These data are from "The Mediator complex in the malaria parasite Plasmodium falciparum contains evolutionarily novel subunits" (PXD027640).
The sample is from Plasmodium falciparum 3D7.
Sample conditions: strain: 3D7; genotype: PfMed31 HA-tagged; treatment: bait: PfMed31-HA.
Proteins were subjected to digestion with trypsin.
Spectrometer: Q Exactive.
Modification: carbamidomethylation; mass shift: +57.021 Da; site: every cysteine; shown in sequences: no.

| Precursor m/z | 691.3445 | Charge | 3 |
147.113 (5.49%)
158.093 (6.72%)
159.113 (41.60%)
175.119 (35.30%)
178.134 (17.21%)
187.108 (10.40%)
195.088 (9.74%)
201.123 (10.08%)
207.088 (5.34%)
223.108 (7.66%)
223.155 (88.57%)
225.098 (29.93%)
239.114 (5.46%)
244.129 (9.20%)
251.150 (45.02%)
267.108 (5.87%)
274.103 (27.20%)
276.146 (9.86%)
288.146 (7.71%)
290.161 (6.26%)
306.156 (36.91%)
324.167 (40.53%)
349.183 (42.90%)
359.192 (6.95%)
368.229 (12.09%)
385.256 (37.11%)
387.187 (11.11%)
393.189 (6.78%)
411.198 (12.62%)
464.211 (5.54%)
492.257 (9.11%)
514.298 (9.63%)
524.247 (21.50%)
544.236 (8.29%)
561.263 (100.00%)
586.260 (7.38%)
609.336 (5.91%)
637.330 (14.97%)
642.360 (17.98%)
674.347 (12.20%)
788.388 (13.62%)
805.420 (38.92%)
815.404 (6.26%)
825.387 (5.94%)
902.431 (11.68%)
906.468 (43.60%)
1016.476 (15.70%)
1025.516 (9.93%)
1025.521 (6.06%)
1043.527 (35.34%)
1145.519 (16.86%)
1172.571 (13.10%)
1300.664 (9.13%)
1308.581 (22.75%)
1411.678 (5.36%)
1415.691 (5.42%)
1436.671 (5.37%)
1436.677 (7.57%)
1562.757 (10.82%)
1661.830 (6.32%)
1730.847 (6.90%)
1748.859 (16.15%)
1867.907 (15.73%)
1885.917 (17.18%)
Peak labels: y1+ +R (175.12), y3+ +PL (385.26), y4+ +E (514.30), y5+ +Q (642.36), y6+ +Y (805.42), y7+ +T (906.47), y8+ +H (1043.53), y9+ +E (1172.57), y10+ +K (1300.66), y11+ +D (1415.69), y12+ +F (1562.76), y13+ +V (1661.83), y14+ +S (1748.86), y15+ +H (1885.92), b2+ +SV (187.11), b3+ +H (324.17), b4+ +S (411.20), y1-NH3+ (158.09), y3-NH3+ (368.23), y6-NH3+ (788.39), y8-H2O+ (1025.52), y14-H2O+ (1730.85), y15-H2O+ (1867.91), b3-H2O+ (306.16), b4-H2O+ (393.19), b5-H2O+ (492.26), a2+ (159.11), int. HS-H2O (207.09), int. HS (225.10), int. HT (239.11), int. DK (244.13), int. EH (267.11)
Peptide candidates:
1. SVHSVFDKEHTYQEPLR (high)
PTMs: none; Theoretical neutral mass: 2071.0123 Da; Precursor mass error: -0.3 ppm; Matched intensity: 50%; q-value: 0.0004; From protein: Glutamate dehydrogenase, putative (PF3D7_0802000, Q8IAM0); Protein positions: 158-174; Species: Plasmodium falciparum; Observed mass: 2071.012 Da